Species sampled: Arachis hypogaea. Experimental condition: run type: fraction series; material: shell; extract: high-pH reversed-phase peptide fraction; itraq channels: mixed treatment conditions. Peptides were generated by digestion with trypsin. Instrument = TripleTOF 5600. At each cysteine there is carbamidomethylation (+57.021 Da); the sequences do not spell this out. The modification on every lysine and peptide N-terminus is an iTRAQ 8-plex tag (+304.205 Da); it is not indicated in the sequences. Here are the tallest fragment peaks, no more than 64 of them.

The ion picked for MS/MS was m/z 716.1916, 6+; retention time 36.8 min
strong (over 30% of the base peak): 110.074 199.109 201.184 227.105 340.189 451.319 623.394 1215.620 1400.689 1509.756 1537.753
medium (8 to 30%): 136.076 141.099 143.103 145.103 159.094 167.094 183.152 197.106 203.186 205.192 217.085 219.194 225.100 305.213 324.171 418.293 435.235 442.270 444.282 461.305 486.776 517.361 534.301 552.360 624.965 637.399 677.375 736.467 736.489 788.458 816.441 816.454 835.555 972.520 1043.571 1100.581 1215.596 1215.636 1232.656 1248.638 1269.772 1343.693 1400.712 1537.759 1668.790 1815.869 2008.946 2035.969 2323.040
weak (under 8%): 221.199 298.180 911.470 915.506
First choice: RPEEVGAGDQGHMFGYATDETPELMPLSHVLATK
Confidence: 0.99
PTMs: only the fixed ones | Molecular formula: C174[13C]14H295N49[15N]2O59S2 | Monoisotopic mass: 4291.1503 Da | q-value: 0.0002 | Order taken from the database: P2-E4, A17-D19, E20-M25, P26-H29
Fragment matches:
imm H: 110.07
imm Y: 136.08
intact tag: 305.21
internal PLSH: 435.24
y1: 451.32
b1: 461.31
b6++: 486.78
internal PLSHV: 534.30
y2: 552.36
y3: 623.39
b15+++: 624.97
y4: 736.49
b4: 816.45
y5: 835.56
b5: 915.51
b6: 972.52
b7: 1043.57
b8: 1100.58
b9: 1215.62
y9: 1269.77
b10: 1343.69
b11: 1400.71
a12: 1509.76
b12: 1537.76
b13: 1668.79
b14: 1815.87
b16: 2035.97
b19: 2323.04